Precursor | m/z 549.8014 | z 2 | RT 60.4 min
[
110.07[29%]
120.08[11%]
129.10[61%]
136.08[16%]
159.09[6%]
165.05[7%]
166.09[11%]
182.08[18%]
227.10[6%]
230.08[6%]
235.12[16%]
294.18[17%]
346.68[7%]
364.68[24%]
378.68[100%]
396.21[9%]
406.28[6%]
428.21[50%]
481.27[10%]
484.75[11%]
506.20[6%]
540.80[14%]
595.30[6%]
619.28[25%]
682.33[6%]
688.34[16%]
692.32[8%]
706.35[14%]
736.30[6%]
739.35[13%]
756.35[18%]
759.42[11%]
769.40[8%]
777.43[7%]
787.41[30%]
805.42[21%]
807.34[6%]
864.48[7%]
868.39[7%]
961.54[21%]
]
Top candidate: HPVDGLSVKF
Match probability: 99%
Modifications: none; Molecular formula: C51H79N13O14; Protein: Cytochrome P450 26B1 (CYP26B1, Q9NR63); Taxon: Homo sapiens; Measured neutral mass: 1097.588 Da
Fragment ions: 110.07 immonium H, 120.08 immonium F, 166.09 y1, 235.12 b2, 294.18 y2, 481.27 y9^2, 540.80 precursor-H2O^2, 688.34 b7-H2O, 706.35 b7, 777.43 a8, 787.41 b8-H2O, 805.42 b8, 864.48 y8, 961.54 y9

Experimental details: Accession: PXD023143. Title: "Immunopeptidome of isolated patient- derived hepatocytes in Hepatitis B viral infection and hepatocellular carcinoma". In terms of species, the sample is from Homo sapiens. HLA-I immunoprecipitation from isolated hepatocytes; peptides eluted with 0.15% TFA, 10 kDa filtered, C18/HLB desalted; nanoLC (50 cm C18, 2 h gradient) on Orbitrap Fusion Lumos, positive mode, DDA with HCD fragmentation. Conditions of this sample: extract: HLA-I bound peptides (immunoprecipitation). Keep in mind that nobody digested this sample with a protease before measuring it. Instrument: Orbitrap Fusion Lumos (fragmentation by HCD).